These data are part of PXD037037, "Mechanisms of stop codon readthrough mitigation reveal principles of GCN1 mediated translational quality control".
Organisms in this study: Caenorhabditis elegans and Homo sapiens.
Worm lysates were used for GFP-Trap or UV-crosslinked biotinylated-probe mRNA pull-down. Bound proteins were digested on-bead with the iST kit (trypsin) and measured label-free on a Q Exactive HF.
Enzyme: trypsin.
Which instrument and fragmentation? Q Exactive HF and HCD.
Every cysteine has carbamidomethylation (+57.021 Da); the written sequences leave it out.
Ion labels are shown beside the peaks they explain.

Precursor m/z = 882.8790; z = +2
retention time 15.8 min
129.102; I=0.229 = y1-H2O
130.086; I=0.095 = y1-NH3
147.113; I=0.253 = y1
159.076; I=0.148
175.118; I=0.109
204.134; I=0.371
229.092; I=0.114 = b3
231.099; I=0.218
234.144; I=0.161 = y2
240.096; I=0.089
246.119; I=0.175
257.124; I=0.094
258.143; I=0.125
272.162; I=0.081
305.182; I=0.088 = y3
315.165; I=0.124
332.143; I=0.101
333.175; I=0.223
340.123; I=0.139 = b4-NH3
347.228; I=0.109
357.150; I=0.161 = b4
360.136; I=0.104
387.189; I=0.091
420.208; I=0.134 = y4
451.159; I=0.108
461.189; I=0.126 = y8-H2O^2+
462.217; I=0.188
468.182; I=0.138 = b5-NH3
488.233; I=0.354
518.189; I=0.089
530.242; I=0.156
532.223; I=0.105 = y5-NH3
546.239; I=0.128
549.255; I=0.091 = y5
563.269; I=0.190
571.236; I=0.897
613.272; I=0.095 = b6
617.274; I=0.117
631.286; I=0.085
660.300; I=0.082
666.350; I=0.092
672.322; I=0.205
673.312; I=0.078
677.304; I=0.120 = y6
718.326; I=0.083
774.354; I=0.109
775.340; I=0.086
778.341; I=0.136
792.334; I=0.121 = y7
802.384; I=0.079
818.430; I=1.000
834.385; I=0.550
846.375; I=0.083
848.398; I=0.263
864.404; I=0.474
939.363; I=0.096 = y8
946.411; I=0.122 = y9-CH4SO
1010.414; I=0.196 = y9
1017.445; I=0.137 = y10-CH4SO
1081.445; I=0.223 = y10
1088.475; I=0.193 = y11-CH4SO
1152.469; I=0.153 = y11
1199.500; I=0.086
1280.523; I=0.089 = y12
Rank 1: GGNQQQAAAM[Oxidation]DQEDASK
Assignment confidence: 0.99
Mods: oxidation on M10; Molecular formula: C67H109N23O31S; Mass error: +3.1 ppm; Intensity explained: 30%; Bond coverage: 14 of 16; Protein: Aspartate--tRNA ligase, cytoplasmic (dars-1, Q03577); Protein positions: 34-50; Organism: Caenorhabditis elegans; Order taken from the database: G1-N3